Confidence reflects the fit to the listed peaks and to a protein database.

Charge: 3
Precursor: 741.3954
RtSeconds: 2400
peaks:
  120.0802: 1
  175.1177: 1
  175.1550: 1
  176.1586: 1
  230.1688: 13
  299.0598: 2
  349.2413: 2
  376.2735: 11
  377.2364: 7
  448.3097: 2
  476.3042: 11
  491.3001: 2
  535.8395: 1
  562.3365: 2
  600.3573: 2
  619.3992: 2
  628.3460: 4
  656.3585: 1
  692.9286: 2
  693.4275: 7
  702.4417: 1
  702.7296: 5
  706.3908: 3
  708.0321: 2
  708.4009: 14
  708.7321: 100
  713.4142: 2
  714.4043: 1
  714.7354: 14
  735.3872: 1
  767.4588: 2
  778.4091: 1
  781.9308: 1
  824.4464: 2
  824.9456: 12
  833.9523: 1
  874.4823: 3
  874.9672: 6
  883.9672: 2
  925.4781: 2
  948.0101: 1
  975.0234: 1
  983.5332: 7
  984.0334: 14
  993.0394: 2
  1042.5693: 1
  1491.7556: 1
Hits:
* [+229.1629]-FVPAS[+79.9663]K[+229.1629]EFSEADK[+229.1629] (0.99)
Modified residues: a TMT 6/10/11-plex tag on the N-terminus, phosphorylation on S5, a TMT 6/10/11-plex tag on K6 and a TMT 6/10/11-plex tag on K13; Chemical formula: C90[13C]12H160N18[15N]3O31P; Monoisotopic mass: 2221.1640 Da; Precursor error: +0.2 ppm; Intensity explained: 66%; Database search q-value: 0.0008; Protein: Flavo-diiron protein FprA1 (fprA1, Q97K92); Order not shown by the fragments: P3-S5, K6-E7, S9-E10
Interpreted peaks: 376.2735 y1 +K[+229.1629] | 491.3001 y2 +D | 562.3365 y3 +A | 778.4091 y5 +SE | 925.4781 y6 +F | 706.3908 y8(2+) +K[+229.1629]E | 377.2364 b1 +[+229.1629]-F | 476.3042 b2 +V | 824.9456 y11-H3PO4(2+) | 874.4823 y12-H3PO4(2+) | 713.4142 b5-H3PO4 | 535.8395 b6-H3PO4(2+) | 600.3573 b7-H3PO4(2+) | 781.9308 b10-H3PO4(2+) | 874.9672 b12-H3PO4(2+) | 349.2413 a1 | 448.3097 a2 | 708.7321 prec-H3PO4(3+) | 735.3872 prec-H2O(3+) | 120.0802 imm F | 230.1688 intact tag

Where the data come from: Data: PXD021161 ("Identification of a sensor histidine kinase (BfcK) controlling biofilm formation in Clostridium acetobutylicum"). Sampled organism(s): Clostridium acetobutylicum. Conditions of this sample: medium: P2 fermentation medium. Digestion: trypsin. Data were collected with HCD fragmentation on Q Exactive.